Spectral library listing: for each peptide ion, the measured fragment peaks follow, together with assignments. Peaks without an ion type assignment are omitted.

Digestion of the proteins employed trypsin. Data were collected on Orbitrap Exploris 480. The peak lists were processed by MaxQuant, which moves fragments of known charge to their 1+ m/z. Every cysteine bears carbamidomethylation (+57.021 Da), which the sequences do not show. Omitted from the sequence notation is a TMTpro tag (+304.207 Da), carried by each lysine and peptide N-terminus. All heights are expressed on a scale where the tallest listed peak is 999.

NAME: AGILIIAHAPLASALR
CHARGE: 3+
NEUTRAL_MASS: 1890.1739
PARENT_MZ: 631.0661
m/z,Intensity,Ion
110.071,721,immonium H
175.118,78,y_1+
181.108,75,AH-CO internal
209.104,158,AH internal
211.144,61,PL internal
433.271,72,b_2+
546.356,373,b_3+
659.440,875,b_4+
727.445,999,y_7+
772.524,672,b_5+
798.482,335,y_8+
885.609,181,b_6+
935.541,223,y_9+
956.643,189,b_7+
1006.576,410,y_10+
Confidence in the match: 0.99

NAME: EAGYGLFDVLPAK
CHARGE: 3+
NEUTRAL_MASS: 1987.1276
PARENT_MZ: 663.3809
m/z,Intensity,Ion
120.080,281,immonium F
136.075,153,immonium Y
141.102,114,PA-CO internal
169.097,189,PA internal
171.112,27,GL internal
187.107,47,DV-CO internal
215.102,19,DV internal
263.102,65,FD internal
305.213,45,cleaved tag
376.186,44,LFD internal
406.261,23,a_1+
433.206,20,GLFD internal
434.255,43,b_1+
451.319,342,y_1+
505.293,40,b_2+
522.356,204,y_2+
562.314,124,b_3+
619.408,999,y_3+
697.382,35,a_4+
725.377,158,b_4+
732.491,46,y_4+
782.398,810,b_5+
895.481,258,b_6+
1042.549,24,b_7+
1157.577,409,b_8+
1256.644,48,b_9+
Confidence in the match: 0.99